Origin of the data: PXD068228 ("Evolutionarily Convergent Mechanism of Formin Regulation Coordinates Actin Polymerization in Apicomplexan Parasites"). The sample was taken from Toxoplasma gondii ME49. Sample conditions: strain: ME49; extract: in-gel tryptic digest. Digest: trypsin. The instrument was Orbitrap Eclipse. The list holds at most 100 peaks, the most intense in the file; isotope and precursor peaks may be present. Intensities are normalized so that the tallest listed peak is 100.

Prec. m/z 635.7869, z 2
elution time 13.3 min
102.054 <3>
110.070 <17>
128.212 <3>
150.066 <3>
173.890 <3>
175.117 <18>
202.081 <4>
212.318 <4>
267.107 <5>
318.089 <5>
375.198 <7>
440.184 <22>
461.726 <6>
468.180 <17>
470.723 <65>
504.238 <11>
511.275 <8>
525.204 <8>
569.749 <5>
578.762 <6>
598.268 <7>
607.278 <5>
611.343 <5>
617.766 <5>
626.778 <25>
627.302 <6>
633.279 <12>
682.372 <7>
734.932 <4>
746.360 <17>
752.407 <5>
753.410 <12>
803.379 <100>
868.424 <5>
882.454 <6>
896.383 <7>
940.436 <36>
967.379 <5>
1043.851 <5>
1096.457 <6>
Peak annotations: y1 +R (175.117), y3 +AE (375.198), y4 +E (504.238), y5 +E (633.279), y6 +L (746.360), y7 +G (803.379), y8 +H (940.436), y8^2 (470.723), y10^2 +SE (578.762), y11^2 +G (607.278), b3 +GGS (202.081), b5 +EH (468.180), b6 +G (525.204), b9 +LEE (896.383), b11 +AE (1096.457), y8-H2O^2 (461.726), y10-H2O^2 (569.749), y11-H2O^2 (598.268), a5 (440.184), p-H2O^2 (626.778), EH internal (267.107), Imm-E (102.054), Imm-H (110.070)
Candidates:
* GGSEHGLEEAER	confident, 99%
Calculated monoisotopic mass: 1269.5586 Da; Precursor mass error: +0.5 ppm; Explained intensity: 82%; Bond coverage: 10 of 11; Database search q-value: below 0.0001; Stretches of unproven order: A10-E11